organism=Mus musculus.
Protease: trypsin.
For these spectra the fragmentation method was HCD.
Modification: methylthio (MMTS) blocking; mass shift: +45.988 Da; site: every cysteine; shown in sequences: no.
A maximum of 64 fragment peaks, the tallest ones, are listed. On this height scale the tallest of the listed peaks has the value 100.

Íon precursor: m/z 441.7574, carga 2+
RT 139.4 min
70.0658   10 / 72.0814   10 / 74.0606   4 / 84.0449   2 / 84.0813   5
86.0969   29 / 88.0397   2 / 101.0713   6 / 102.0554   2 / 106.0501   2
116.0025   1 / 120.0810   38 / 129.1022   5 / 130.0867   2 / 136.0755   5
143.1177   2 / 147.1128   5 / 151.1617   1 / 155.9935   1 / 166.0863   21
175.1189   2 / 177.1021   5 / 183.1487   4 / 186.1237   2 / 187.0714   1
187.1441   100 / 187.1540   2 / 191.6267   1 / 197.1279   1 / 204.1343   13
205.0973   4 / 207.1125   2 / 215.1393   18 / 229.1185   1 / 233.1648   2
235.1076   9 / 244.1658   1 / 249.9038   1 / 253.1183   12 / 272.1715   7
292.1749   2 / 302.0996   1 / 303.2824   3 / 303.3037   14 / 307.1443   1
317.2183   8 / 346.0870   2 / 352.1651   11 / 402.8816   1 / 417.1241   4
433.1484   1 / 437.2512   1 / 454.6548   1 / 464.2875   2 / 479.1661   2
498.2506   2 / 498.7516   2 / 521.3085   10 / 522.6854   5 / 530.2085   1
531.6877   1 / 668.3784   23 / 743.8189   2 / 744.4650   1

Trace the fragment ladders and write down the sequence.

At charge 2+, a precursor m/z of 441.7574 gives a neutral mass of 881.500 Da.

y series read C-terminus first; origin at water plus a proton (19.018):
y1 147.1128: +128.0950 = K
y2 204.1343: +57.0215 = G
y3 317.2183: +113.0840 = L/I
y4 464.2875: +147.0692 = F
y5 521.3085: +57.0210 = G
y6 668.3784: +147.0699 = F
Gap between the last y ion and the whole peptide (MH+): 214.13 = possibly L/I + T (order not shown)

From these steps alone: <214.13>FGFLGK. I and L are not distinguished.

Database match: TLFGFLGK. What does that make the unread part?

TL accounts for the 214.13 gap (calc. 214.132).
Whole peptide: calculated 881.501 Da, measured 881.500.

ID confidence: high
Labelled peaks:
m/z 187.1441: a2
m/z 120.0810: immonium F
m/z 86.0969: immonium L/I
m/z 668.3784: y6
m/z 215.1393: b2
m/z 204.1343: y2
m/z 352.1651: int(FGF)
m/z 521.3085: y5
m/z 317.2183: y3
m/z 84.0813: immonium K-17
m/z 129.1022: y1-18
m/z 147.1128: y1
m/z 177.1021: int(FG-28)
m/z 74.0606: a1
m/z 205.0973: int(FG)
m/z 464.2875: y4
m/z 186.1237: y2-18
m/z 130.0867: y1-17
m/z 197.1279: b2-18